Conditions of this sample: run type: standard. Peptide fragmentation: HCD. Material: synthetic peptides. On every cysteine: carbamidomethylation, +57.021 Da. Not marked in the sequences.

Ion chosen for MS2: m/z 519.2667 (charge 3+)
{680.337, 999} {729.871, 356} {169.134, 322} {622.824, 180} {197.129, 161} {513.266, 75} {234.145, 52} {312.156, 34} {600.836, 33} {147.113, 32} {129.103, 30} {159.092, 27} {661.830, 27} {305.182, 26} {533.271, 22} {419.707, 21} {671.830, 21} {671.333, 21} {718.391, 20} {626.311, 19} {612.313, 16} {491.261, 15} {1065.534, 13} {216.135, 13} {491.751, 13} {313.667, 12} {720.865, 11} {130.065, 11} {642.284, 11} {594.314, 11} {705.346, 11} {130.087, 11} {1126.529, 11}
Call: PVDGTRPDNLWASK
Probability correct: 99%
Runners-up: none found
Mods: none
Formula: C68H106N20O22
Error: -0.5 ppm
Matched intensity: 96%
Cleavages seen: 10 of 13
Neutral mass: 1554.778 Da
Residues the ladder does not order: T5-R6, P7-D8, N9-L10
Matched peaks:
ion	m/z
y1-H2O	129.103
y1-NH3	130.087
y1	147.113
imm(W)	159.092
a2	169.134
b2	197.129
y2-H2O	216.135
y2	234.145
y3	305.182
b3	312.156
b6++	313.667
b8++	419.707
y4	491.261
precursor-H2O+++	513.266
b10++	533.271
y10++	594.314
y11++	622.824
b11++	626.311
b12++	661.830
y12-H2O++	671.333
y12-NH3++	671.830
y12++	680.337
b13++	705.346
y6	718.391
y13-H2O++	720.865
y13++	729.871
b10	1065.534